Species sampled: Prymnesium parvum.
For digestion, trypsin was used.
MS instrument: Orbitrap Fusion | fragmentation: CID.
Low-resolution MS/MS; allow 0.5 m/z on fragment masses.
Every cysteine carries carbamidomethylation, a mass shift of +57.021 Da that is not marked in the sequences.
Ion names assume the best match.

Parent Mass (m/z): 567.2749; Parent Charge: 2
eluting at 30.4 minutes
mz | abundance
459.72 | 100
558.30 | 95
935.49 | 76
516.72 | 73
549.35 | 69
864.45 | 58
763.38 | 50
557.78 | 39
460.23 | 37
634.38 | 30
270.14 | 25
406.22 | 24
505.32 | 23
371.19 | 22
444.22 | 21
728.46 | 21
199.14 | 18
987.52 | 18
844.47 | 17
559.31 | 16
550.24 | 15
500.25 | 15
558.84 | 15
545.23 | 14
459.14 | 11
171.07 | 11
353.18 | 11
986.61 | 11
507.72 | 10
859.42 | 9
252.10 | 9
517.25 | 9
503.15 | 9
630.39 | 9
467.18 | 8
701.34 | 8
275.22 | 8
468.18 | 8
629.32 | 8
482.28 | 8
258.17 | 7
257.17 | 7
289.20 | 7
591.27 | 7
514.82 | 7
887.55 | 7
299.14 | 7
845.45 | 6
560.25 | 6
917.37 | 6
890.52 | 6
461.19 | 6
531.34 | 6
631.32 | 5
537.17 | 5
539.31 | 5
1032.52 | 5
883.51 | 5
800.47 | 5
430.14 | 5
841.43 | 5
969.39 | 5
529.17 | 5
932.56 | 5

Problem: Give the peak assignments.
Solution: y2 = 275.22, y3 = 406.22, y4 = 505.32, y5 = 634.38, y6 = 763.38, y7 = 864.45, y8 = 935.49, y9 = 1032.52, y9++ = 516.72, b2 = 199.14, b3 = 270.14, b4 = 371.19, b5 = 500.25, b6 = 629.32, b7 = 728.46, b8 = 859.42, b9 = 987.52, y2-H2O = 257.17, y2-NH3 = 258.17, y8-H2O = 917.37, b3-H2O = 252.10, b4-H2O = 353.18, b5-H2O = 482.28, b8-H2O = 841.43, b9-H2O = 969.39, a2 = 171.07, precursor-H2O++ = 558.30

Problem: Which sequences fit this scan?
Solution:
#1 TPATEEVMQK - 99%

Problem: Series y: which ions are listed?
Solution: y2, y3, y4, y5, y6, y7, y8 and y9.

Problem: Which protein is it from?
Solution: Uncharacterized protein (AB1Y20_020855, A0AB34JUR4), residues 5 to 14.

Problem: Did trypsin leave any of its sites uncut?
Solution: None present.